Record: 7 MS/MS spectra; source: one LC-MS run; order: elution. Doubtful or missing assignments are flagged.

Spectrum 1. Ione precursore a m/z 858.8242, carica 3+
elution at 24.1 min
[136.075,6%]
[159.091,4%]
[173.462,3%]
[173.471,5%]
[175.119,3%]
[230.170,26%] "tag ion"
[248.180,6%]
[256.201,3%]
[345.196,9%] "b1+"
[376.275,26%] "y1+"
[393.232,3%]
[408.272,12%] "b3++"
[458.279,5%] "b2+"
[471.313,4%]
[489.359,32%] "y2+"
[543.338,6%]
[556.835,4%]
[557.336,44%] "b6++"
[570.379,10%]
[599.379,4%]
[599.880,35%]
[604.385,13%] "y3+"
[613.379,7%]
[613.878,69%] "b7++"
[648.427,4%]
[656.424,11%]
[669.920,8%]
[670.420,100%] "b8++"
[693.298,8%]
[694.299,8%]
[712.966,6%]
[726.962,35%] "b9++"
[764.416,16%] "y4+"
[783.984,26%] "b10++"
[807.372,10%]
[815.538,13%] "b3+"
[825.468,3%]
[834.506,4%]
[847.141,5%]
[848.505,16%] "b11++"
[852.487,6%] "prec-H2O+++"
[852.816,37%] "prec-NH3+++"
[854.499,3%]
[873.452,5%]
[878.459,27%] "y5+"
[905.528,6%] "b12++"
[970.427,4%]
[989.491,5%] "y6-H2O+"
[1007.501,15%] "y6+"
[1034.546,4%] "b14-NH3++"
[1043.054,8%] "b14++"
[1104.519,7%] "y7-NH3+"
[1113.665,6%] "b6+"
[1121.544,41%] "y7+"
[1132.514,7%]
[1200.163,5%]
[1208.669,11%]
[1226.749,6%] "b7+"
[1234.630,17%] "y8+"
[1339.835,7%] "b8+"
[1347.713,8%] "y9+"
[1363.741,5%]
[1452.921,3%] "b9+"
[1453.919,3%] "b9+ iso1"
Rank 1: [+229.1629]-DLK[+229.1629]PSNILINENC[+57.0215]DLK[+229.1629] isolated at M+1
Chance of being right: 99%

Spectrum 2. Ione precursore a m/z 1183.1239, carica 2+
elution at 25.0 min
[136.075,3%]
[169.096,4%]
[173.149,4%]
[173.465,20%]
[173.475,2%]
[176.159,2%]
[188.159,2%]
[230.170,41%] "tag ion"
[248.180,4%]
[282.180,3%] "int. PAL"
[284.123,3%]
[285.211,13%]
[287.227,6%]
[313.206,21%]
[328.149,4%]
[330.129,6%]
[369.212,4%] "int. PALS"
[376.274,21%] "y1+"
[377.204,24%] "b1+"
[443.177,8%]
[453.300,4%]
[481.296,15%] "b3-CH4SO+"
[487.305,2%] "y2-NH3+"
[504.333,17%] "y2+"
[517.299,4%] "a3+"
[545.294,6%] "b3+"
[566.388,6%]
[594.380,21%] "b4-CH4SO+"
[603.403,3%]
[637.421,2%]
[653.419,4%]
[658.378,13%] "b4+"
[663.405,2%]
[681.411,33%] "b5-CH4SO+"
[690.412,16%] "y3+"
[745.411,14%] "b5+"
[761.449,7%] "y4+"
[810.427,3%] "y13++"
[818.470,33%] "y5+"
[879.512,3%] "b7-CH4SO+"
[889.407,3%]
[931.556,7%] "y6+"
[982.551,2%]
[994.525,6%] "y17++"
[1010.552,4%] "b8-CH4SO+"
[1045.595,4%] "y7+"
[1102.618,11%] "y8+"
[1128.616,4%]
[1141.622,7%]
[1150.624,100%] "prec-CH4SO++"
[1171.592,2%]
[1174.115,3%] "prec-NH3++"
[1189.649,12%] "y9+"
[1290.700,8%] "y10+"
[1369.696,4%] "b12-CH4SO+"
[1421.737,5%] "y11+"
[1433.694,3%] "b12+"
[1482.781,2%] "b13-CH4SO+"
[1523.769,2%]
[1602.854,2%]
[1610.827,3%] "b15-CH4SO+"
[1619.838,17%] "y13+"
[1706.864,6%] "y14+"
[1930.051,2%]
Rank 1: [+229.1629]-M[+15.9949]PALSPTMTSGNIGAWQK[+229.1629] isolated at M+1
Chance of being right: 99%

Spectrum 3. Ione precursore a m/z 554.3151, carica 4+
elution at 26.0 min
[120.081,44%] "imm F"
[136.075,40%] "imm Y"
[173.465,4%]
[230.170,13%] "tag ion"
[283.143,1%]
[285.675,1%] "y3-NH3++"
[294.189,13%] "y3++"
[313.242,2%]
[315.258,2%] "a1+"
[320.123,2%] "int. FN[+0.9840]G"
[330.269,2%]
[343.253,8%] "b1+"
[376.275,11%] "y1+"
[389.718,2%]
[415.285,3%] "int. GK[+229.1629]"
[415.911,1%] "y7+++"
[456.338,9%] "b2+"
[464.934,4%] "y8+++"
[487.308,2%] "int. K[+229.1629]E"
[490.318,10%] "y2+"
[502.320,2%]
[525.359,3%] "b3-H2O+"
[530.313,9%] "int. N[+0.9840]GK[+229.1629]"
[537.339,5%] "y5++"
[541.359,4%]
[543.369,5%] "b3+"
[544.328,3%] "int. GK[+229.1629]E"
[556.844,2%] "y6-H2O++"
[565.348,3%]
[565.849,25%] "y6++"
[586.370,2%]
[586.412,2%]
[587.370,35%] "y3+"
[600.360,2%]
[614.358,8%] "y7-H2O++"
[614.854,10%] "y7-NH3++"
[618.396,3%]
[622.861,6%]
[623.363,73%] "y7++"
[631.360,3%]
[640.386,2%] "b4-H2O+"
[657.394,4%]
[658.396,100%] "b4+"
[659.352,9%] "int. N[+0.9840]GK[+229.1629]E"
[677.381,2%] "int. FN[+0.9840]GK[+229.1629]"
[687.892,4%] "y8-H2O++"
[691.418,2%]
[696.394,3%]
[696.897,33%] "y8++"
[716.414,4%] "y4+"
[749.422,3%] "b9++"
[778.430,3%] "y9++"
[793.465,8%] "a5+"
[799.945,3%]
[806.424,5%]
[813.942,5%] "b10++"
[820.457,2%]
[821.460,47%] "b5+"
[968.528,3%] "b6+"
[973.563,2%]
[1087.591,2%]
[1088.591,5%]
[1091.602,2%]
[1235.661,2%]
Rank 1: [+229.1629]-LISDYFN[+0.9840]GK[+229.1629]EPNK[+229.1629] isolated at M+1
Chance of being right: 90%

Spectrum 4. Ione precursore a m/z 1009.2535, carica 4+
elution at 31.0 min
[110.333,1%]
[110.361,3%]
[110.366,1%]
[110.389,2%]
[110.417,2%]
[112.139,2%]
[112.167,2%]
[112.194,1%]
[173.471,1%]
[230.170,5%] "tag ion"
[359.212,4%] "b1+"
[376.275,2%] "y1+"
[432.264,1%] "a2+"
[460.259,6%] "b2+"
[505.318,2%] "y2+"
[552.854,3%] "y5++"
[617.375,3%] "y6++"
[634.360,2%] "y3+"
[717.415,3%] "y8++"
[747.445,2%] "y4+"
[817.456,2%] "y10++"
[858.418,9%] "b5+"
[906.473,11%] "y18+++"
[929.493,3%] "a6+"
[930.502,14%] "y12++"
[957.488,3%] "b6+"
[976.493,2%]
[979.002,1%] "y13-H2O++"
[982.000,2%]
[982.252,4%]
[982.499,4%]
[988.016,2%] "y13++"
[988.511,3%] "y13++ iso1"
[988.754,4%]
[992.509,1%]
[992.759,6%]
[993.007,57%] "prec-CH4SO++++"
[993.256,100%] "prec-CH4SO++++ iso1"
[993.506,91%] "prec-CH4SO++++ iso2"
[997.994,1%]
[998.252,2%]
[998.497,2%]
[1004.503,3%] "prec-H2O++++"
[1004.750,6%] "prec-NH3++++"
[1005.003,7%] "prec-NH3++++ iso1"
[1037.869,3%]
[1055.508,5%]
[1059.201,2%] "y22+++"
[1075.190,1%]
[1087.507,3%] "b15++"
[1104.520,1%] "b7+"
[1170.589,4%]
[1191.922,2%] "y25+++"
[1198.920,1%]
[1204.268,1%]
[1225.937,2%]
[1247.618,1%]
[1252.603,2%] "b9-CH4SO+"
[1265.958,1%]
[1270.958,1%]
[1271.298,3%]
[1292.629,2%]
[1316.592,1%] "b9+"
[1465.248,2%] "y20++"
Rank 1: [+229.1629]-ETPWDVM[+15.9949]PDLYFYRDPEAEAEEK[+229.1629]IEEK[+229.1629] isolated at M+1
Chance of being right: 99%

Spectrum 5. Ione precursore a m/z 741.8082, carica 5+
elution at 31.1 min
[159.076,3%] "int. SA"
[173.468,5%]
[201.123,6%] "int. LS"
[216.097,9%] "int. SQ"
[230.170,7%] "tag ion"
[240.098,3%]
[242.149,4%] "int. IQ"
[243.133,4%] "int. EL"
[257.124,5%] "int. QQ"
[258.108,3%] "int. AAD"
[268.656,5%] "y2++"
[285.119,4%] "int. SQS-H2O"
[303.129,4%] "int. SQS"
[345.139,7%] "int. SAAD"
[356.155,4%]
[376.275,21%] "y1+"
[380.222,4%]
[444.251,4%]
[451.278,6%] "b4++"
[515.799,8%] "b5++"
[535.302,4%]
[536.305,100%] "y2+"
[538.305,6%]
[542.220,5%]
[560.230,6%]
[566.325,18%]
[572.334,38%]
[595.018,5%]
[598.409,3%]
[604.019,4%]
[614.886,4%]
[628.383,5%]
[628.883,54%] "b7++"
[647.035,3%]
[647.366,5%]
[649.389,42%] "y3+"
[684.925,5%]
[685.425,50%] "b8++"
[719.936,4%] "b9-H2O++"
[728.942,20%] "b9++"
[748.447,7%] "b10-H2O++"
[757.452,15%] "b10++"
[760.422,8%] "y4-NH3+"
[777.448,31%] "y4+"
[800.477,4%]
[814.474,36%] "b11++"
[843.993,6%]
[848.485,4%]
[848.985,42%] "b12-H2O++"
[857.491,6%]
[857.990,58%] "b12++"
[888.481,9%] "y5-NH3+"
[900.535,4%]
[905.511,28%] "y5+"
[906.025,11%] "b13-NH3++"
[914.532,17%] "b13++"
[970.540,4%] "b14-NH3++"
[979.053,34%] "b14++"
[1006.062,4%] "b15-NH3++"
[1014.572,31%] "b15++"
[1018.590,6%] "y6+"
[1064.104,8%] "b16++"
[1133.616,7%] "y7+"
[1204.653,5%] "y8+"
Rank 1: [+229.1629]-AQK[+229.1629]DELILSGNSLEAVSQSAADIQQIC[+57.0215]K[+229.1629] isolated at M+1
Chance of being right: 98%

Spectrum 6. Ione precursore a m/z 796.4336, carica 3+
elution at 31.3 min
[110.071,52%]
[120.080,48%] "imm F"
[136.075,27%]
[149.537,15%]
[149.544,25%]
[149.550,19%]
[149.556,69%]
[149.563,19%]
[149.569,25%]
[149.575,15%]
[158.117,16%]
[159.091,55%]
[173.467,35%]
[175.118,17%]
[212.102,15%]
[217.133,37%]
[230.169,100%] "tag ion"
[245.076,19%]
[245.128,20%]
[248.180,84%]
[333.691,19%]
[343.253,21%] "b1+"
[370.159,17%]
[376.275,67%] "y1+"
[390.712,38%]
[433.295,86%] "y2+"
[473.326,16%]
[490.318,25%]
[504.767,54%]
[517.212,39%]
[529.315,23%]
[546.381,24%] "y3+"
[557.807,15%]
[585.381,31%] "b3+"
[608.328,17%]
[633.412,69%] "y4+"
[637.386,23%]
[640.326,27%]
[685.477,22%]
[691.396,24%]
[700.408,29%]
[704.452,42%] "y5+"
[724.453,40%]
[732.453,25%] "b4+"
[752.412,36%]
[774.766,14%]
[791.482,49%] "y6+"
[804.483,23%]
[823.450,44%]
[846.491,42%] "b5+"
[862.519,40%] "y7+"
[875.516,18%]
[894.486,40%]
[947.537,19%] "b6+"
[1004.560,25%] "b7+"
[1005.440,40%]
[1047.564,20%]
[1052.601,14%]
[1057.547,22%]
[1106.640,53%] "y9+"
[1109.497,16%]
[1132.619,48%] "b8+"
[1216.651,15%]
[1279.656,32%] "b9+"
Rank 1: [+229.1629]-LLEFNTGQM[+15.9949]PFASASIGK[+229.1629] isolated at M+2
Chance of being right: 99%

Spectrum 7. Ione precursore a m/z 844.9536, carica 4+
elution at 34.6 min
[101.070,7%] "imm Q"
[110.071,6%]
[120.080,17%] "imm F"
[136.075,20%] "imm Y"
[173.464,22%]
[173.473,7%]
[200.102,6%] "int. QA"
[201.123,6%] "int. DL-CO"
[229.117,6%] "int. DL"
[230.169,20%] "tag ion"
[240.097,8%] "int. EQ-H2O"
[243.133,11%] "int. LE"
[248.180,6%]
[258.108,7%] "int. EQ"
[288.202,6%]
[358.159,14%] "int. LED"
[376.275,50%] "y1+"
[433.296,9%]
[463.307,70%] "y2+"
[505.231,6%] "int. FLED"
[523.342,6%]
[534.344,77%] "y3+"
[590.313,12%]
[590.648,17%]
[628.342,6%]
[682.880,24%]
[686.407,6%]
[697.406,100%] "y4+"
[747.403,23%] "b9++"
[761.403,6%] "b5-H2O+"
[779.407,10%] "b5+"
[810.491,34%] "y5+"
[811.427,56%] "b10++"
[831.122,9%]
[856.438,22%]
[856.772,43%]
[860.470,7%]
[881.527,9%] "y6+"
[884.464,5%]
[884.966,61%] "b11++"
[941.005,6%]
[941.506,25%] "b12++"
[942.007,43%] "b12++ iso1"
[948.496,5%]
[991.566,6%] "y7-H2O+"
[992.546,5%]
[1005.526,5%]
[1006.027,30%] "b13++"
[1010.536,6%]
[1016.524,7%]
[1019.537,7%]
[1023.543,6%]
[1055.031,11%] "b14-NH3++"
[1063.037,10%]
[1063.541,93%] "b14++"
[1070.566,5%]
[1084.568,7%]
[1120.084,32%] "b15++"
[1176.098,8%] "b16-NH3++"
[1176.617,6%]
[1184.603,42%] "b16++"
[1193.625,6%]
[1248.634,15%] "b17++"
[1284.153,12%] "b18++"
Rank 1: [+229.1629]-ATTFEGNK[+229.1629]E[+57.0215]QFLEDLEQALYASK[+229.1629]
Chance of being right: 25%
Lower-ranked matches: [+229.1629]-ATTFE[+57.0215]GNK[+229.1629]EQFLEDLEQALYASK[+229.1629] 20%

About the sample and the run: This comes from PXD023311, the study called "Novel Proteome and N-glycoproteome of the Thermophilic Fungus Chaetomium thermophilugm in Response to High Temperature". Material from Thermochaetoides thermophila was analysed. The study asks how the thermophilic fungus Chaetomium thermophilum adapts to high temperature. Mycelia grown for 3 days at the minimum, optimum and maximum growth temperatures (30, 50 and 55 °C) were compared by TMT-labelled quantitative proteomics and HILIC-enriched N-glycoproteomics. Sample details: strain: CGMCC 3.17990; material: mycelium; medium: CCM medium; time: 3 days growth; temperature: 30, 50 and 55 °C mixed in one TMT set; fraction: 5. Enzymatic digestion was performed using trypsin. Fragment spectra were generated by HCD and measured on Q Exactive Plus.